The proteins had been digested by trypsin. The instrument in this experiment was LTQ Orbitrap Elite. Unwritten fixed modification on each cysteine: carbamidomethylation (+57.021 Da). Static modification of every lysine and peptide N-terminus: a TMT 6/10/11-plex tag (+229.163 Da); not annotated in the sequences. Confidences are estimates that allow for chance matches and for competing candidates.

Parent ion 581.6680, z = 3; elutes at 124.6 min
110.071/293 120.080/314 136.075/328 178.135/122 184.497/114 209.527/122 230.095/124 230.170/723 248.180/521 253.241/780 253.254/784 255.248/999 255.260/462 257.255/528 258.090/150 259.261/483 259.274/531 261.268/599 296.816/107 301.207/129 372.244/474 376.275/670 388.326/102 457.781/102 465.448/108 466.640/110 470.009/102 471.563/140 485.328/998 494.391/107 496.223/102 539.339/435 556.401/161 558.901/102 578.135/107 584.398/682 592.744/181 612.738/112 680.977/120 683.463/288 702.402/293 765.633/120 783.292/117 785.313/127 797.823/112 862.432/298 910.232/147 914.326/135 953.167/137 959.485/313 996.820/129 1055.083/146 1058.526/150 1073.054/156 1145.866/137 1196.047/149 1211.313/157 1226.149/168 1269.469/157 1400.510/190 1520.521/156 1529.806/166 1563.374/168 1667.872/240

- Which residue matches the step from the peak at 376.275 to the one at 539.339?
  Observed 163.064, residue mass 163.063, matched to tyrosine (Y).

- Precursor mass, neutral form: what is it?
  The calculation (m/z − 1.00728) × 3 returns 1741.982 Da.

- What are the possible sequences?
  AALVVTPCYYK
Certainty: 0.99

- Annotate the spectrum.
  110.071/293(n/a) 120.080/314(n/a) 136.075/328(immonium Y) 178.135/122(n/a) 184.497/114(n/a) 209.527/122(n/a) 230.095/124(n/a) 230.170/723(cleaved tag) 248.180/521(n/a) 253.241/780(n/a) 253.254/784(n/a) 255.248/999(n/a) 255.260/462(n/a) 257.255/528(n/a) 258.090/150(n/a) 259.261/483(n/a) 259.274/531(n/a) 261.268/599(n/a) 296.816/107(n/a) 301.207/129(b1) 372.244/474(b2) 376.275/670(y1) 388.326/102(n/a) 457.781/102(n/a) 465.448/108(n/a) 466.640/110(n/a) 470.009/102(n/a) 471.563/140(n/a) 485.328/998(b3) 494.391/107(n/a) 496.223/102(n/a) 539.339/435(y2) 556.401/161(a4) 558.901/102(n/a) 578.135/107(n/a) 584.398/682(b4) 592.744/181(n/a) 612.738/112(n/a) 680.977/120(n/a) 683.463/288(b5) 702.402/293(y3) 765.633/120(n/a) 783.292/117(n/a) 785.313/127(n/a) 797.823/112(n/a) 862.432/298(y4) 910.232/147(n/a) 914.326/135(n/a) 953.167/137(n/a) 959.485/313(y5) 996.820/129(n/a) 1055.083/146(n/a) 1058.526/150(n/a) 1073.054/156(n/a) 1145.866/137(n/a) 1196.047/149(n/a) 1211.313/157(n/a) 1226.149/168(n/a) 1269.469/157(n/a) 1400.510/190(n/a) 1520.521/156(n/a) 1529.806/166(n/a) 1563.374/168(n/a) 1667.872/240(n/a)

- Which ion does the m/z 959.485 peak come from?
  The signal at m/z 959.485 is annotated y5: the last 5 residues (PCYYK), charge 1+.

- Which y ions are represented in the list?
  y1, y2, y3, y4 and y5.